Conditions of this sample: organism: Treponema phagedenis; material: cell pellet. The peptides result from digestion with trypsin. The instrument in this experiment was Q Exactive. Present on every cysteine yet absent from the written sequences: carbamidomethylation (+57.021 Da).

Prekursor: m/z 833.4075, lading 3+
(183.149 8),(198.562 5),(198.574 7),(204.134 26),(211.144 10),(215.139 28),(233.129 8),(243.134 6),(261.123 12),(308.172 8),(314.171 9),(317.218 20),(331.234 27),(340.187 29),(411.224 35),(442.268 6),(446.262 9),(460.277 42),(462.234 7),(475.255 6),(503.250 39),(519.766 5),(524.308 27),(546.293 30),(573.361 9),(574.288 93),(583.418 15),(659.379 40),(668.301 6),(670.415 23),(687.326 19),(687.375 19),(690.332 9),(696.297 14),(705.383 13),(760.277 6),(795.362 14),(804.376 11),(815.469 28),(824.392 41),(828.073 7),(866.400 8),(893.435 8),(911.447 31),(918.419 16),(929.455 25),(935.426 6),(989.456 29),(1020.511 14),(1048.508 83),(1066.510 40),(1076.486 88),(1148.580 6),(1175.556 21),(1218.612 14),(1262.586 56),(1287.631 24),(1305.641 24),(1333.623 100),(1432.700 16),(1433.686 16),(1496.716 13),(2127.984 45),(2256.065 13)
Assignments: y2 at 204.134, y3 at 317.218, y4 at 446.262, y6 at 690.332, y7 at 804.376, y8 at 918.419, y9 at 989.456, y10 at 1076.486, y11 at 1175.556, y12 at 1262.586, y13 at 1333.623, y14 at 1432.700, y21 at 2127.984, y22 at 2256.065, b2 at 243.134, b9 at 929.455, b10 at 1066.510, b4-NH3 at 411.224, b9-H2O at 911.447, b10-H2O at 1048.508, b11-H2O++ at 574.288, b12-H2O at 1218.612, b13-H2O at 1305.641, a2 at 215.139, internal VAH at 308.172
Candidates, best first:
1. EIKGSDEVAHVASVSANNDEEIGK - 0.99
PTMs: none
Formula: C103H168N30O42
Theoretical neutral mass: 2497.1932 Da
Share of listed intensity explained: 57%
Backbone bonds with an ion: 15 of 23
Protein: Chaperonin GroEL (groL, A0A0B7GQ81)
Location: 136-159
Measured neutral mass: 2497.201 Da